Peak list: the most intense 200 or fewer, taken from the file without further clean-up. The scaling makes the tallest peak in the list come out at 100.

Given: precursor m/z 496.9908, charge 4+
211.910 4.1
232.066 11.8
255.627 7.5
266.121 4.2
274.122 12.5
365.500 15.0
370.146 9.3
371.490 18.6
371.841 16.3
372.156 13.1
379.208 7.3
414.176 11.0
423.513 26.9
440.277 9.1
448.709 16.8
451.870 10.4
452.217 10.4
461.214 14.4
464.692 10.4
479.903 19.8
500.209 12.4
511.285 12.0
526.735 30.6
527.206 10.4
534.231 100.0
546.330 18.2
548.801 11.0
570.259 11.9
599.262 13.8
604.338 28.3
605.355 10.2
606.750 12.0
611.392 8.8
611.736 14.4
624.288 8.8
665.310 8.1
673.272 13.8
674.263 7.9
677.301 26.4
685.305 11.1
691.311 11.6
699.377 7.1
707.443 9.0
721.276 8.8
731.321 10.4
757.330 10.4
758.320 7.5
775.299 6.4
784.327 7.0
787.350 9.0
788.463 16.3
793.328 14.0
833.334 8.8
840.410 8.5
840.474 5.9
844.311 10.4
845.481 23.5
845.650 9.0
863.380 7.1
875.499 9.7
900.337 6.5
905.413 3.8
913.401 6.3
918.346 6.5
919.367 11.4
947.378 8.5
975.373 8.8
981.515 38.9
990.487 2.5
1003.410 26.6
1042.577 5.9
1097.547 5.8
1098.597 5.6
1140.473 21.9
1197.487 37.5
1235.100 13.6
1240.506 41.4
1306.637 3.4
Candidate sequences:
1) M[Oxidation]SIFGHS[Dehydrated]MGGHGALIC[Carbamidomethyl]ALK (unlikely)
2) M[Oxidation]S[Dehydrated]IFGHSMGGHGALIC[Carbamidomethyl]ALK (unlikely)
3) MS[Dehydrated]IFGHSM[Oxidation]GGHGALIC[Carbamidomethyl]ALK (unlikely)
The peaks do not settle the modification site.
From protein: S-formylglutathione hydrolase (Esd, Q9R0P3); Location: 143-161; Protein's organism: Mus musculus
Identified fragments under the best match: int(HGA) at 266.12 | int(HGAL) at 379.21 | b13+++ at 423.51 | b14+++ at 461.21 | b9-H2O++ at 464.69 | b5-H2O at 534.23 | y11++ at 548.80 | y5 at 604.34 | b14++ at 691.31 | b7 at 758.32 | y7 at 788.46 | y8 at 845.48 | b17++ at 863.38 | b10 at 1003.41 | b11 at 1140.47 | b12 at 1197.49

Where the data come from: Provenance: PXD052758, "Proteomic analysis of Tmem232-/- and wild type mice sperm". Sample species: Mus musculus. The proteins had been digested by trypsin. The mass spectrometer used for acquisition was timsTOF Pro. Processing: isotope clusters collapsed and converted to charge 1; other peaks left as measured.